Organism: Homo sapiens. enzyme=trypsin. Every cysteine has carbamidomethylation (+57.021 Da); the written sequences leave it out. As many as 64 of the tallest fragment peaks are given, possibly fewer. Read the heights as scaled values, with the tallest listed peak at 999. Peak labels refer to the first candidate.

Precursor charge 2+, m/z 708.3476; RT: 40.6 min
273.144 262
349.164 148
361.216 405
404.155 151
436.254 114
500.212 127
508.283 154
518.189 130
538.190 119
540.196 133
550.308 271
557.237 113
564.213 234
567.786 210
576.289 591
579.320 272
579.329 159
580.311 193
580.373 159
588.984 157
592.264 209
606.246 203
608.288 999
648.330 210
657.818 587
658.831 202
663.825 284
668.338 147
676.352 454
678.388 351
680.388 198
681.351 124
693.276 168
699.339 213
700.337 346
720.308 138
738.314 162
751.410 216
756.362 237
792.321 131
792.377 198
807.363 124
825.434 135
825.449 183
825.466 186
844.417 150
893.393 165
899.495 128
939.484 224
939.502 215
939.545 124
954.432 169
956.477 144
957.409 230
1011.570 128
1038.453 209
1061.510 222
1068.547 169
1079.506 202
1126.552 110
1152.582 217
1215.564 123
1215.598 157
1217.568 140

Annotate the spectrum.
| m/z | ion |
|---|---|
| 508.283 | y4 |
| 579.320 | y5 |
| 678.388 | y6 |
| 825.449 | y7 |
| 939.502 | y8 |
| 1068.547 | y9 |
| 1215.564 | y10 |
| 608.288 | y10 2+ |
| 657.818 | y11 2+ |
| 738.314 | b6 |
| 576.289 | y10-CH4SO 2+ |
| 720.308 | b6-H2O |
| 1038.453 | b9-NH3 |
| 676.352 | parent-CH4SO 2+ |
| 699.339 | parent-H2O 2+ |

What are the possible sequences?
TVM(ox)ENFVAFVDK
Certainty: very strong

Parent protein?
Albumin (ALB, P02769, Bos taurus), residues 569 to 580.

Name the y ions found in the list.
y4, y5, y6, y7, y8, y9, y10 and y11.